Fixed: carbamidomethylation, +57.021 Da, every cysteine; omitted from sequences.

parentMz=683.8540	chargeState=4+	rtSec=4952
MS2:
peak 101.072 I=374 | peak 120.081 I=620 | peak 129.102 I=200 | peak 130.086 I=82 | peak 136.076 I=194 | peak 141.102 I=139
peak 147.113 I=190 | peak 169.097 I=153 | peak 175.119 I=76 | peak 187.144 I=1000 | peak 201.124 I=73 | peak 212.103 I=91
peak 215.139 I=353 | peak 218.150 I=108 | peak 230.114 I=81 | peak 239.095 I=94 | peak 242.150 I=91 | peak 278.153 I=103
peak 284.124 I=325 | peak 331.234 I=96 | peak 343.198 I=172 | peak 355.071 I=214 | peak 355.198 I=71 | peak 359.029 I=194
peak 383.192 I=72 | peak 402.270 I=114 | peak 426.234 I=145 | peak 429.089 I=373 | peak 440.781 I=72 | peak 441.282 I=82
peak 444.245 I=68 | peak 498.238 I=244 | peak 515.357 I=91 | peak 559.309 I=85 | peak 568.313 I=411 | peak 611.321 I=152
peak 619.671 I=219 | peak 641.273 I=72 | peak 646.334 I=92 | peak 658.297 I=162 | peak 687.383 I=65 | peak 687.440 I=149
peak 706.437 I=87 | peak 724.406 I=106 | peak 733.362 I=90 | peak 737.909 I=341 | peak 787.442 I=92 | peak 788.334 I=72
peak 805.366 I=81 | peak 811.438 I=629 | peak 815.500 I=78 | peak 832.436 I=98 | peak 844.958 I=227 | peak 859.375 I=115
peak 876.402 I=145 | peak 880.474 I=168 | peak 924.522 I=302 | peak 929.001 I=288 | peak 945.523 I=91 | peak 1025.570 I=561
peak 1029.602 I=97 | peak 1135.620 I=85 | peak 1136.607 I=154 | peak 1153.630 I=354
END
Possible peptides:
  LGNNCVFAPADVTSEKDVQTALALAK (confidence 99%)
Theoretical neutral mass: 2731.3851 Da | Precursor error: +0.7 ppm | Bonds covered: 16 of 25 | From protein: 3-hydroxyacyl-CoA dehydrogenase type-2 (HSD17B10, Q99714) | Protein's organism: Homo sapiens | Precursor neutral mass: 2731.387 Da | Stretches of unproven order: L1-V6, S14-K16, D17-V18, T20-A21
Peak labels: imm Q at 101.072, imm F at 120.081, y1-H2O at 129.102, y1-NH3 at 130.086, y1 at 147.113, y2-NH3 at 201.124, y2 at 218.150, int PAD at 284.124, y3 at 331.234, int KDV at 343.198, int PADV at 383.192, y4 at 402.270, y5 at 515.357, y18+++ at 619.671, b6-NH3 at 641.273, b6 at 658.297, y13++ at 687.383, y7 at 687.440, y14++ at 737.909, y15++ at 787.442, b7-NH3 at 788.334, b7 at 805.366, y8 at 815.500, y16++ at 844.958, b8-NH3 at 859.375, b8 at 876.402, y17++ at 880.474, y18++ at 929.001, y10 at 1029.602

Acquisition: The biological material was derived from Homo sapiens. Sample conditions: material: kidney tissue; method: LC-MS/MS, Q Exactive HF. Digestion protease: trypsin. The fragmentation method was HCD.